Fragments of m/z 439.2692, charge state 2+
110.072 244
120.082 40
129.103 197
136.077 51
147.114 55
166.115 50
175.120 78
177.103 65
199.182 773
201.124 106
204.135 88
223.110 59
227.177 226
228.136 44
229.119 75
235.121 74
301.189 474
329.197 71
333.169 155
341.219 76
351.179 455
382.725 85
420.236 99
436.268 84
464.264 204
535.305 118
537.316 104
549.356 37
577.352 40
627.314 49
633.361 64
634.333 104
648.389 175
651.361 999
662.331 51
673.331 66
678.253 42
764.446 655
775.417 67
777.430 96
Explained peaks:
110.07 → imm. H
129.10 → y1-18
147.11 → y1
199.18 → a2
204.14 → y2
227.18 → b2
228.14 → internal LN
235.12 → internal HP
301.19 → y3
341.22 → b3
351.18 → internal NVH
382.73 → y7(2+)
420.24 → y4-18
464.26 → internal LNVH
537.32 → y5
549.36 → a5
577.35 → b5
634.33 → y6-17
651.36 → y6
764.45 → y7
Rank 1: ILNVHPGK
Probability correct: 99%
Not ruled out: none
Chemical formula: C40H68N12O10
Monoisotopic mass: 876.5181 Da
Precursor error: +6.5 ppm
Matched intensity: 76%
Backbone bonds with an ion: 6 of 7
Source protein: P-type Ca(2+) transporter (DEACI_0138, A0A8S0W547)
Observed mass: 876.524 Da
Order not fixed by the main ion series: V4-H5

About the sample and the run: The origin of the sample is Acididesulfobacillus acetoxydans. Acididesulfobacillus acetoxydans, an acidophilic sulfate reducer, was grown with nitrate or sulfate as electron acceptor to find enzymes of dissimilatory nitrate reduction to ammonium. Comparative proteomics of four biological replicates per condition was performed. Recorded for this sample: strain: DSM 29876; material: cells; medium: anoxic basal medium with glycerol and yeast extract; time: mid-exponential phase; treatment: sulfate as electron acceptor (20 mM sulfate). Protein digestion was performed with trypsin. MS instrument: Orbitrap Exploris 480 | fragmentation: HCD.